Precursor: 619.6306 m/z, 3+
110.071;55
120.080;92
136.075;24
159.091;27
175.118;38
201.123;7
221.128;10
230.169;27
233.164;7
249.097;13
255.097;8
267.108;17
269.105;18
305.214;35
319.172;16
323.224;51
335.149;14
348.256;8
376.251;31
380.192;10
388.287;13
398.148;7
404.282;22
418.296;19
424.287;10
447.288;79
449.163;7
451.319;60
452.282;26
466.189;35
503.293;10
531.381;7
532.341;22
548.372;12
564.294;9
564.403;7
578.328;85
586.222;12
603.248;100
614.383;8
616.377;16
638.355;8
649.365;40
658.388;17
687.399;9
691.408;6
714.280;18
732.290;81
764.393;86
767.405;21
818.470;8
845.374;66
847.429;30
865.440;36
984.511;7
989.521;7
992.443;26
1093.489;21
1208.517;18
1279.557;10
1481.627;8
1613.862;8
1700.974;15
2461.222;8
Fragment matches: 175.118 (y1 +R); 335.149 (y2 +C[+57.0215]); 466.189 (y3 +M); 603.248 (y4 +H); 732.290 (y5 +E); 845.374 (y6 +L); 992.443 (y7 +F); 1093.489 (y8 +T); 1208.517 (y9 +D); 1279.557 (y10 +A); 1481.627 (y12 +AM); 376.251 (b1 +[+304.2071]-A); 447.288 (b2 +A); 578.328 (b3 +M); 649.365 (b4 +A); 764.393 (b5 +D); 865.440 (b6 +T); 449.163 (y3-NH3); 586.222 (y4-NH3); 714.280 (y5-H2O); 847.429 (b6-H2O); 348.256 (a1); 249.097 (internal EH-H2O); 267.108 (internal EH); 269.105 (internal HM); 380.192 (internal LEH); 398.148 (internal EHM); 110.071 (imm(H)); 120.080 (imm(F)); 305.214 (cleaved tag)
Sequence: [+304.2071]-AAMADTFLEHMC[+57.0215]R
Probability: 0.99
Molecular formula: C72[13C]7H126N20[15N]2O23S3; Calculated mass: 1855.8704 Da; Error: -0.2 ppm; Explained intensity: 67%; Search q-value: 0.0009; Protein: Pyruvate kinase PKM (Pkm, P52480); Position in protein: 20-32; Protein's organism: Mus musculus; Residues whose order the peaks leave open: none

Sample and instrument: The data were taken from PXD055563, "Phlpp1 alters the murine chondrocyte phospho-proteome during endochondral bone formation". The specimen is from Mus musculus. Protein digestion was performed with trypsin. Which instrument? Orbitrap Fusion Lumos.